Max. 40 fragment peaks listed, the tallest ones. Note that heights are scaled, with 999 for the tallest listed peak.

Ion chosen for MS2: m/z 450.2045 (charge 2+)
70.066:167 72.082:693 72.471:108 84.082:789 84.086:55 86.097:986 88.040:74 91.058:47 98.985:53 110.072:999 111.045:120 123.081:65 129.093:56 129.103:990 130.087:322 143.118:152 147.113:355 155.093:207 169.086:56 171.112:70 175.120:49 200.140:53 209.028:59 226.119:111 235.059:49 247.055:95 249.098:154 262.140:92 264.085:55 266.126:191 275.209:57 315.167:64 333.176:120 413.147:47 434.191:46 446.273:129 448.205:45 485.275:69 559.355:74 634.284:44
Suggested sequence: HQWDADK, probability 99%
Mods: none | Theoretical neutral mass: 898.3933 Da | Error: +1.2 ppm | Intensity explained: 54% | Backbone bonds with an ion: 5 of 6 | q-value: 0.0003 | From protein: Putative Outer membrane protein, OmpA/MotB family (NITMOv2_0198, A0A0K2G6R5) | Protein positions: 39-45 | Precursor neutral mass: 898.394 Da
Fragment matches: 110.072 -> Imm-H | 129.103 -> y1-18 | 84.082 -> Imm-K-17 | 147.113 -> y1 | 130.087 -> y1-17 | 266.126 -> b2 | 249.098 -> b2-17 | 333.176 -> y3 | 262.140 -> y2 | 88.040 -> Imm-D | 315.167 -> y3-18 | 434.191 -> b3-18 | 448.205 -> y4 | 634.284 -> y5

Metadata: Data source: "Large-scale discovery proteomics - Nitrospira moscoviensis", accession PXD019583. Sampled organism(s): Nitrospira moscoviensis. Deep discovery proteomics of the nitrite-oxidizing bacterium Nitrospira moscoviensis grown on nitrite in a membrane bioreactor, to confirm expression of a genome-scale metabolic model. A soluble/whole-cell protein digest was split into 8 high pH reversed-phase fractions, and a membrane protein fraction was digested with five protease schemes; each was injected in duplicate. Conditions of this sample: strain: M-1; genome: NZ_CP011801.1; material: cells; medium: NOB mineral salts medium with nitrite; setting: membrane bioreactor, steady state; extract: membrane protein fraction (DDM solubilised). Proteolysis was carried out with trypsin. Instrument | Q Exactive.